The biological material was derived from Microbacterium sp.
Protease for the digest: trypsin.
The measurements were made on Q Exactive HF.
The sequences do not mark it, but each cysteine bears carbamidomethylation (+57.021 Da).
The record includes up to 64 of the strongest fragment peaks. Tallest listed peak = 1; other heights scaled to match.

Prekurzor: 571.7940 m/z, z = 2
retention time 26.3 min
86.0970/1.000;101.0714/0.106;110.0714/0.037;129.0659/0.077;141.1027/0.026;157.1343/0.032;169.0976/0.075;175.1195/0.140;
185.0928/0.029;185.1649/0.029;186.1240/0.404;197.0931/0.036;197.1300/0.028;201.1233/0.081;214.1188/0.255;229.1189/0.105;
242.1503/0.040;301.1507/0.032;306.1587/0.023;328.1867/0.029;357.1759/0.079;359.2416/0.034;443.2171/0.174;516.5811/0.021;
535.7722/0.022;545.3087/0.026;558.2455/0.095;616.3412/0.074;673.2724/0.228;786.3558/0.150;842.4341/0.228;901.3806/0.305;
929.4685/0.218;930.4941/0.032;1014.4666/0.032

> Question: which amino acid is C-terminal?
The residue is arginine (R).

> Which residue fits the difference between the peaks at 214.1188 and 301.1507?
Between the peaks lies a gap of 87.0319, matching serine (S), for which the residue mass is 87.0320.

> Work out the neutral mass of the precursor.
1141.573 Da, where the mass equals 2 times (m/z − 1.00728).

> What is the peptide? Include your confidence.
NVSPEAADALR [99%]

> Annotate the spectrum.
  86.10 imm(L/I)
  175.12 y1
  185.09 internal SP
  186.12 a2
  197.09 b2-17
  214.12 b2
  301.15 b3
  359.24 y3
  545.31 y5
  616.34 y6
  842.43 y8
  929.47 y9
Probable co-eluting peptide: GAIDIDDHMR (2+, m/z 571.77): b2 129.07, b3 242.15, y2 306.16, b4 357.18, y3 443.22, y4 558.25, y5 673.27, y6 786.36, y7 901.38, y8 1014.47